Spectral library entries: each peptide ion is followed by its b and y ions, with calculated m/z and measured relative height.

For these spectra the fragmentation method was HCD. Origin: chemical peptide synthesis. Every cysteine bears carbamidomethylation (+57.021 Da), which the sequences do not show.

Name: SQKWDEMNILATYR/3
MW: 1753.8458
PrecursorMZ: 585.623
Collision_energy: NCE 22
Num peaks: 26
175.119 4 y1+
216.098 8 b2+
255.637 1 y4++
312.179 9 y5++
338.182 3 y2+
344.193 3 b3+
368.721 3 y6++
387.674 1 b6++
425.743 2 y7++
439.230 17 y3+
453.195 3 b7++
510.267 77 y4+
530.272 2 b4+
566.758 31 b9++
623.351 100 y5+
645.299 3 b5+
658.819 2 b11++
706.337 1 y11++
709.343 1 b12++
736.435 13 y6+
770.385 8 y12++
774.342 9 b6+
850.478 10 y7+
905.382 7 b7+
1019.425 25 b8+
1132.509 10 b9+

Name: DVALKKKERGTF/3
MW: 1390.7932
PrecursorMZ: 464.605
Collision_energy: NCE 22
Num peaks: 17
166.086 2 y1+
215.103 12 b2+
286.140 2 b3+
369.201 2 y6++
392.258 1 b7++
433.248 1 y7++
456.779 1 b8++
497.296 4 y8++
527.319 1 b5+
553.838 10 y9++
589.356 100 y10++
609.299 1 y5+
613.864 1 b11++
638.890 1 y11++
655.414 1 b6+
737.394 1 y6+
865.489 1 y7+

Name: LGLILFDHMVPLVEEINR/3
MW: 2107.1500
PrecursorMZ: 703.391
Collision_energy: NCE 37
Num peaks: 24
171.113 14 b2+
175.119 18 y1+
284.197 36 b3+
397.281 9 b4+
402.246 13 y3+
485.272 7 y8++
510.365 4 b5+
531.289 22 y4+
660.331 35 y5+
759.400 38 y6+
856.445 9 y14++
872.484 14 y7+
909.519 13 b8+
910.505 5 b16++
969.529 100 y16++
969.536 100 y8+
998.040 4 y17++
1040.560 15 b9+
1068.605 20 y9+
1139.628 14 b10+
1199.645 11 y10+
1236.681 2 b11+
1336.704 5 y11+
1451.731 3 y12+

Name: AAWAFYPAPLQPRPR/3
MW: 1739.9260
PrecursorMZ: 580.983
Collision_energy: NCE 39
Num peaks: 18
143.081 6 b2+
175.119 57 y1+
272.172 10 y2+
329.161 27 b3+
400.198 9 b4+
432.264 72 y7++
467.783 18 y8++
516.309 100 y9++
525.326 16 y4+
597.841 36 y10++
653.384 4 y5+
671.375 19 y11++
706.893 23 y12++
766.468 4 y6+
783.914 3 b14++
863.521 26 y7+
934.558 11 y8+
1031.611 18 y9+

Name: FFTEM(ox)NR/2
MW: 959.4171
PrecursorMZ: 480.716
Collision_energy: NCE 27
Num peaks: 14
175.119 2 y1+
283.124 1 y4++
289.162 3 y2+
295.144 21 b2+
333.647 5 y5++
396.192 3 b3+
407.182 8 y6++
436.197 8 y3+
525.234 1 b4+
565.240 15 y4+
666.288 100 y5+
672.270 1 b5+
786.313 1 b6+
813.356 14 y6+

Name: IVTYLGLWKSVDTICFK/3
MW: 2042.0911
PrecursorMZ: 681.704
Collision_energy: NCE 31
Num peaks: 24
147.113 28 y1+
213.160 69 b2+
294.181 39 y2+
314.207 12 b3+
454.212 45 y3+
477.271 6 b4+
549.287 9 y9++
567.296 12 y4+
590.355 17 b5+
647.376 5 b6+
668.344 28 y5+
727.379 41 y12++
783.371 29 y6+
783.921 35 y13++
865.453 24 y14++
882.439 16 y7+
915.977 100 y15++
965.511 26 y16++
969.471 52 y8+
1097.566 36 y9+
1283.645 24 y10+
1396.729 4 y11+
1453.751 12 y12+
1566.835 3 y13+

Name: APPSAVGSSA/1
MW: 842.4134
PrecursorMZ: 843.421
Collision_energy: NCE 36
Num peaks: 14
169.097 88 b2+
177.087 6 y2+
266.150 17 b3+
321.140 4 y4+
353.182 100 b4+
420.209 7 y5+
424.219 35 b5+
523.287 38 b6+
578.278 9 y7+
580.309 11 b7+
667.341 4 b8+
675.331 17 y8+
754.373 13 b9+
772.384 67 y9+

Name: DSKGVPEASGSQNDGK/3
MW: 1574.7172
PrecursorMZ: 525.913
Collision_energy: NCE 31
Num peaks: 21
147.113 12 y1+
204.134 15 y2+
292.656 28 b6++
319.161 11 y3+
324.651 16 y6++
357.177 13 b7++
392.695 18 b8++
396.678 18 y8++
433.204 24 y4+
436.211 11 b9++
487.251 100 b5+
508.238 8 b11++
545.244 12 y11++
561.263 17 y5+
584.304 10 b6+
648.295 34 y6+
705.316 81 y7+
713.346 68 b7+
784.384 28 b8+
792.348 76 y8+
863.385 28 y9+

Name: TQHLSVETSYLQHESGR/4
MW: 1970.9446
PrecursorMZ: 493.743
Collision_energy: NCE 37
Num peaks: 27
175.119 15 y1+
230.114 7 b2+
232.140 7 y2+
284.148 5 b5++
293.141 25 y5++
319.172 43 y3+
357.170 7 y6++
367.172 51 b3+
413.712 29 y7++
448.215 55 y4+
469.228 1 y12+++
480.257 21 b4+
495.244 27 y8++
538.760 24 y9++
567.289 35 b5+
585.274 100 y5+
589.283 17 y10++
653.805 3 y11++
666.357 8 b6+
694.346 1 b12++
703.339 1 y12++
713.333 59 y6+
795.400 4 b7+
826.417 40 y7+
989.480 11 y8+
1076.512 7 y9+
1177.560 1 y10+

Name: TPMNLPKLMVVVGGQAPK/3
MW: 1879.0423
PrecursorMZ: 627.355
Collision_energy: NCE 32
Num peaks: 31
147.113 27 y1+
199.108 15 b2+
244.166 50 y2+
315.203 12 y3+
328.690 8 y7++
330.148 3 b3+
391.715 3 b7++
444.191 11 b4+
448.257 6 b8++
500.283 22 y5+
513.777 8 b9++
549.821 11 y11++
557.304 100 y6+
563.312 10 b10++
612.846 4 b11++
654.328 3 b6+
656.373 93 y7+
662.380 17 b12++
662.394 17 y13++
755.441 62 y8+
782.423 8 b7+
818.949 4 b16++
841.478 13 y16++
854.509 26 y9+
890.005 4 y17++
895.507 11 b8+
985.550 13 y10+
1026.547 11 b9+
1098.634 8 y11+
1125.616 10 b10+
1224.684 3 b11+

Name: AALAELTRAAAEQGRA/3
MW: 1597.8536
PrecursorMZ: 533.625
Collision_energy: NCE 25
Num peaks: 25
143.081 11 b2+
256.166 16 b3+
316.162 1 y6++
327.203 6 b4+
351.680 1 y7++
413.743 3 b8++
449.261 2 b9++
456.245 3 b5+
465.249 4 y9++
484.780 1 b10++
515.773 16 y10++
569.329 2 b6+
572.315 27 y11++
631.316 5 y6+
636.836 66 y12++
670.377 1 b7+
672.355 100 y13++
702.353 1 y7+
728.897 45 y14++
755.410 1 b15++
764.416 6 y15++
773.390 1 y8+
826.478 1 b8+
897.515 1 b9+
968.552 1 b10+

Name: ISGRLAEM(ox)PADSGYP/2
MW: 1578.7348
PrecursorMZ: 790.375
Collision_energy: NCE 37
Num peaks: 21
116.071 100 y1+
201.123 4 b2+
279.134 15 y2+
364.208 3 b7++
414.246 10 b4+
437.726 22 b8++
486.253 8 b9++
521.771 2 b10++
527.330 4 b5+
579.285 3 b11++
598.367 9 b6+
609.251 3 y6+
651.311 2 b13++
727.410 54 b7+
874.445 64 b8+
971.498 6 b9+
1042.535 6 b10+
1157.562 12 b11+
1244.594 2 b12+
1301.615 20 b13+
1464.679 2 b14+